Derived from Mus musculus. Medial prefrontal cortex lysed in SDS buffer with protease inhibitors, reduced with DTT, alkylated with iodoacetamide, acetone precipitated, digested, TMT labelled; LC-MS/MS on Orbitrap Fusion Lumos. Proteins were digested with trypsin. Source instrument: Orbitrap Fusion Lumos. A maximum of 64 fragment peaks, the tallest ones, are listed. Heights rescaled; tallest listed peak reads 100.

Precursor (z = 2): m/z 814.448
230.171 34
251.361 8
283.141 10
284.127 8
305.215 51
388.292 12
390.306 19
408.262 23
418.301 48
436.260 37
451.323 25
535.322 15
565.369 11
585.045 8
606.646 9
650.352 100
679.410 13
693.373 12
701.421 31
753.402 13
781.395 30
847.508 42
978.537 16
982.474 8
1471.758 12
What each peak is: 451.32 [y1 +K(+304.21)], 565.37 [y2 +N], 679.41 [y3 +N], 847.51 [y5 +PA], 978.54 [y6 +M], 436.26 [b1 +(+304.21)-M], 535.32 [b2 +V], 650.35 [b3 +D], 781.40 [b4 +M], 408.26 [a1], 753.40 [a4], 283.14 [internal PAN], 305.22 [cleaved tag]
Best candidate: (+304.21)-MVDMPANNK(+304.21) - 99%
Mods: a TMTpro tag on the N-terminus and a TMTpro tag on K9
Monoisotopic mass: 1626.8719 Da
Share of listed intensity explained: 65%
Cleavages seen: 7 of 8
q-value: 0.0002
From protein: Methyltransferase-like 26 (Mettl26, Q9DCS2)
Location: 189-197
Protein's organism: Mus musculus
Order not fixed by the main ion series: P5-A6